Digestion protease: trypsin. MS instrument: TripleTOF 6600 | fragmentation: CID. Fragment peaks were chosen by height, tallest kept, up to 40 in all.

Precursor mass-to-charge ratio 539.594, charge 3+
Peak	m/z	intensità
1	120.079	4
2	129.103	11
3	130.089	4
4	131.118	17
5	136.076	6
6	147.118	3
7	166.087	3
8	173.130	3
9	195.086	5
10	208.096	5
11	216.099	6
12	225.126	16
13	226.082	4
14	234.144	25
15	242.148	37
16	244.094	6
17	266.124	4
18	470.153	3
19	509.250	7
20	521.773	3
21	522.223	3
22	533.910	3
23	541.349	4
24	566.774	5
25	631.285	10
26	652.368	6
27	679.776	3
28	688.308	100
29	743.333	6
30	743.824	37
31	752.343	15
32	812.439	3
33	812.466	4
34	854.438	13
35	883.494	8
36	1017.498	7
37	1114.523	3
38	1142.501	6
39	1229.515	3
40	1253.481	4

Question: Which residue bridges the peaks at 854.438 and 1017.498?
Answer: A residue mass of 163.063, that of tyrosine (Y), matches the observed gap of 163.060.

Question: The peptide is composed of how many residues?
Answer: The peptide is 13 residues long.

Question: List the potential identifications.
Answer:
* LQNEDYSDRYVSK 99%

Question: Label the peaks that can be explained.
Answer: 129.103 y1-H2O; 136.076 imm(Y); 225.126 b2-NH3; 234.144 y2; 242.148 b2; 509.250 y8^2+; 533.910 precursor-NH3^3+; 566.774 y9^2+; 631.285 y10^2+; 652.368 y5; 688.308 y11^2+; 743.333 y12-H2O^2+; 743.824 y12-NH3^2+; 752.343 y12^2+; 854.438 y7; 1017.498 y8; 1114.523 y9-H2O

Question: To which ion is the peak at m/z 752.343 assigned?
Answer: The peak at m/z 752.343 is y12^2+: the last 12 residues (QNEDYSDRYVSK), charge 2+.

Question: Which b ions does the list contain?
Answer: b2.

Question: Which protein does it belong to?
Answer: rRNA N-glycosylase (F8388_020916, A0A7J6FMV0), residues 222 to 234 (shared; other genes: 2).